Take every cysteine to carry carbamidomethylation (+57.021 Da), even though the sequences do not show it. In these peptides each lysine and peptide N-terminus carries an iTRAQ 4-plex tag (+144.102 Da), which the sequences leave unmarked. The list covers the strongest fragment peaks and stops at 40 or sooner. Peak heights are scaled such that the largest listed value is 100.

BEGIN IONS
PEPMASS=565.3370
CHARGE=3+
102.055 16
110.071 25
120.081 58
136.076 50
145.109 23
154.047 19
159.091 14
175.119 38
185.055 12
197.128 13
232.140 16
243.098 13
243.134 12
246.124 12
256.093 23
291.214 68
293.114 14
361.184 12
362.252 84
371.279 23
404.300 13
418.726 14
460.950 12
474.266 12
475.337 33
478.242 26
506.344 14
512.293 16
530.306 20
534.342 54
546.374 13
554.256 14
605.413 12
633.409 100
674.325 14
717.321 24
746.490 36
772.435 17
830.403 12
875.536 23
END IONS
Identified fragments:
291.21  y1+ +K
362.25  y2+ +A
475.34  y3+ +I
546.37  y4+ +A
371.28  b2+ +LL
534.34  b3+ +Y
633.41  b4+ +V
746.49  b5+ +L
875.54  b6+ +E
506.34  a3+
605.41  a4+
243.13  int(LE)
102.06  imm(E)
136.08  imm(Y)
145.11  cleaved tag
Call: LLYVLEADSAIAK (confidence 99%)
Chemical formula: C73[13C]6H132N16[15N]2O22; Monoisotopic mass: 1692.9906 Da; Matched intensity: 55%; Backbone bonds with an ion: 9 of 12; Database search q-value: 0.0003; Protein match: Periplakin (Ppl, Q9R269); Protein positions: 81-93; Taxon: Mus musculus; Measured neutral mass: 1692.989 Da; Order not fixed by the main ion series: L1-L2, A7-S9

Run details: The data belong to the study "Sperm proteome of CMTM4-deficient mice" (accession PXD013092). The material is from Mus musculus. The sample: material: sperm; itraq mix: Cmtm4 knockout and wild type. For digestion, trypsin was used. The spectra were recorded on Q Exactive.